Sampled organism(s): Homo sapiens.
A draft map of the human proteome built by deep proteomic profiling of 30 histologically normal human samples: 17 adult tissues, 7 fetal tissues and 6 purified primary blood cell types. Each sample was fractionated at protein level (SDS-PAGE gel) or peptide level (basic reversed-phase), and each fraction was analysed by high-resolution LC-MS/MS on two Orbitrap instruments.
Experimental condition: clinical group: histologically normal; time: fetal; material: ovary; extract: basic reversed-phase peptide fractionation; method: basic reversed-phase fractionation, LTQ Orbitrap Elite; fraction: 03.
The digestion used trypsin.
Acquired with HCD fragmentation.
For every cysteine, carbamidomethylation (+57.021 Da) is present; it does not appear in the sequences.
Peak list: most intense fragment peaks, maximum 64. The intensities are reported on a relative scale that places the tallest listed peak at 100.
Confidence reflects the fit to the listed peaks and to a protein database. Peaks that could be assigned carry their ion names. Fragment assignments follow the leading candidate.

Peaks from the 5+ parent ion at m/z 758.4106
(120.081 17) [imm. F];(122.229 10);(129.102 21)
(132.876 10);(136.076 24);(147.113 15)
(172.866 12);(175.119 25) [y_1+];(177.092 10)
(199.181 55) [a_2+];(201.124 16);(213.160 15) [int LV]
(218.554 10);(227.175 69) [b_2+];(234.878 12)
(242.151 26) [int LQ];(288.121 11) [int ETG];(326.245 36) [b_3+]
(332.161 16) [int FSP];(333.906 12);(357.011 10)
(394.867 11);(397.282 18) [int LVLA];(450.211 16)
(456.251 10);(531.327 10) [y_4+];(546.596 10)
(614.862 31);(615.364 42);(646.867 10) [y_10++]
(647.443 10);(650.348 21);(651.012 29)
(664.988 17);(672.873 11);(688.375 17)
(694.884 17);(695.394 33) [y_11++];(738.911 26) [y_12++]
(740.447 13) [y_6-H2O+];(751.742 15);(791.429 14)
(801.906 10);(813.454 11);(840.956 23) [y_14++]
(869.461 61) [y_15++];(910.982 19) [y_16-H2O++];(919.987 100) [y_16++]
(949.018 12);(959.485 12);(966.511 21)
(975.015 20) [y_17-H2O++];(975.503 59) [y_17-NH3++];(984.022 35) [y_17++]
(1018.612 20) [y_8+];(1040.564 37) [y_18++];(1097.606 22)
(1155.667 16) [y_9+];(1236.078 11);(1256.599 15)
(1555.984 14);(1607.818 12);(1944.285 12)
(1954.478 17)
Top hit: LLVLAGPCLEETGELLLQTGGFSPHHFLQVLKDR, probability 90%
Calculated monoisotopic mass: 3787.0131 Da
Matched intensity: 56%
Backbone bonds with an ion: 14 of 33
From protein: Microtubule-associated protein 1S (MAP1S, Q66K74)
Observed mass: 3787.017 Da